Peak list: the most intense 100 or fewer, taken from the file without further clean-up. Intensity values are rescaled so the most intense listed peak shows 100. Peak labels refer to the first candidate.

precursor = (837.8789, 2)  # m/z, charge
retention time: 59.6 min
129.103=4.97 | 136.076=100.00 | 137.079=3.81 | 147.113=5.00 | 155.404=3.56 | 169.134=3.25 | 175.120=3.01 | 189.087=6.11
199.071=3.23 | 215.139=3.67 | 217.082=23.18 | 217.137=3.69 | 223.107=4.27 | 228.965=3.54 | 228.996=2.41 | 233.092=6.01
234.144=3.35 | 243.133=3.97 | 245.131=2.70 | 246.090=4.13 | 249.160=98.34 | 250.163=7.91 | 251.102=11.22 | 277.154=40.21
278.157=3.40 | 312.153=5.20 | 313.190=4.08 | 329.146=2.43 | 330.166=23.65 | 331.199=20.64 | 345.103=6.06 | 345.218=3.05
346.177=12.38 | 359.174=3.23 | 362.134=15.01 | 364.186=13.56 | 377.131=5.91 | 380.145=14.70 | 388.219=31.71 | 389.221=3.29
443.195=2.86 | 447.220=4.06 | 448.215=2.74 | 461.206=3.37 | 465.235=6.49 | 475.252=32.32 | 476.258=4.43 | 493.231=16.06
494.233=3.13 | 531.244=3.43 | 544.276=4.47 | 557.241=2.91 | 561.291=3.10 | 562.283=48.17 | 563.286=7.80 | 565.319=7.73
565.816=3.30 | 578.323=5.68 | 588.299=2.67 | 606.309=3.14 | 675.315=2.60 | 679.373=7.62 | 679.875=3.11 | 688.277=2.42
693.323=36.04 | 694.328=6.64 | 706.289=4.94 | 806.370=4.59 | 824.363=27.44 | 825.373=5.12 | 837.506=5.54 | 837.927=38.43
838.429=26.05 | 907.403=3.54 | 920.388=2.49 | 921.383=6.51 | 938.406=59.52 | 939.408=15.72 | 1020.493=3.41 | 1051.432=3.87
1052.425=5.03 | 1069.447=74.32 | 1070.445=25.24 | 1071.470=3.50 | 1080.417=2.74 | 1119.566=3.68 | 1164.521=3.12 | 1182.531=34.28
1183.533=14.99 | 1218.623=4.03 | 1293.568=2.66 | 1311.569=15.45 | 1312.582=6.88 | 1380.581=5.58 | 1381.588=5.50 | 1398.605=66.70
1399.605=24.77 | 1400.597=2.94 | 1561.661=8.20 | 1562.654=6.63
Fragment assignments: y1-H2O (129.103), immonium Y (136.076), immonium Y 13C (137.079), y1 (147.113), int. SE-CO (189.087), int. SE-H2O (199.071), int. EL-CO (215.139), int. SE (217.082), int. LM-CO (217.137), int. YS-CO (223.107), int. YS-H2O (233.092), y2 (234.144), int. EL (243.133), int. LM (245.131), int. MN (246.090), a2 (249.160), a2 13C (250.163), int. YS (251.102), b2 (277.154), b2 13C (278.157), int. SEL-H2O (312.153), y3-H2O (313.190), int. SSGP (329.146), int. SEL (330.166), y3 (331.199), b3-H2O (346.177), int. LMN (359.174), int. YSE-H2O (362.134), b3 (364.186), int. MNM (377.131), int. YSE (380.145), y4 (388.219), y4 13C (389.221), int. SELM (461.206), a4 (465.235), y5 (475.252), y5 13C (476.258), b4 (493.231), b4 13C (494.233), y6-H2O (544.276), y6 (562.283), y6 13C (563.286), b5-H2O (588.299), b5 (606.309), y7-H2O (675.315), y7 (693.323), y7 13C (694.328), y8 (824.363), y8 13C (825.373), y9-H2O (920.388), y9-NH3 (921.383), y9 (938.406), y9 13C (939.408), y10-H2O (1051.432), y10-NH3 (1052.425), y10 (1069.447), y10 13C (1070.445), y11-H2O (1164.521), y11 (1182.531), y11 13C (1183.533), y12-H2O (1293.568), y12 (1311.569), y12 13C (1312.582), y13 (1398.605), y13 13C (1399.605), y13 13C2 (1400.597), y14 (1561.661), y14 13C (1562.654)
Matches:
1) IYSELMNMMSSGPSK (99%)
Mods: none
Calculated mass: 1673.7463 Da
Mass error: -1.8 ppm
Neutral mass: 1673.743 Da
Stretches of unproven order: none

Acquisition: Sample details: organism: Metallosphaera javensis; material: whole cells; treatment: none (host monoculture). Digestion: trypsin. Peptides were fragmented with HCD and the spectra were recorded on Orbitrap Exploris 480.